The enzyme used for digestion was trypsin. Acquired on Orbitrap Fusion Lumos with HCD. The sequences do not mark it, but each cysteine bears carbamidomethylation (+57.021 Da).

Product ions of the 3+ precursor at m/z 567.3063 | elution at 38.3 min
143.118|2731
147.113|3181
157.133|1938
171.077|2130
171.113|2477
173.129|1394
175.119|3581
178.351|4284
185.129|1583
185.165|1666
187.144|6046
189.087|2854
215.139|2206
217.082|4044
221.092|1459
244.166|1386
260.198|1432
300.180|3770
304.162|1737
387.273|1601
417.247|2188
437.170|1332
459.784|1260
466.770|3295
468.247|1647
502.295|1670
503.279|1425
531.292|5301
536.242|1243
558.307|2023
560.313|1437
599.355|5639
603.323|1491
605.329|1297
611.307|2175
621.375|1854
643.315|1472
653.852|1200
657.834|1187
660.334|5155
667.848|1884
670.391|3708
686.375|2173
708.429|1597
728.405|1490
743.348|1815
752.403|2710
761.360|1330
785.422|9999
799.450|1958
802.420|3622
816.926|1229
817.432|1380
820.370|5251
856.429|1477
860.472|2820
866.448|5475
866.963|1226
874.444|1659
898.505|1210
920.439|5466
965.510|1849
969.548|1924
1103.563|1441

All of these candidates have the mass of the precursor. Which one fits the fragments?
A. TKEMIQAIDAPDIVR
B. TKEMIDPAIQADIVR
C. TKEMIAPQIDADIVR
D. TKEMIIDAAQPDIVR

Answer: A
Totals of matched b and y ions: 11 for A, 4 for B, 4 for C and 6 for D.

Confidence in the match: 99%
Annotation:
175.119 → y1
300.180 → y5(2+)
387.273 → y3
502.295 → y4
599.355 → y5
603.323 → b5
670.391 → y6
785.422 → y7
802.420 → b7
898.505 → y8
969.548 → y9
Probable co-eluting peptide: TDYGVVGVHHVGLLCENLER/4 at m/z 567.54, with b2 217.082, y2 304.162, y3 417.247, b4 437.170, y4 531.292, b5 536.242, y5 660.334, y6 820.370, y9 1103.563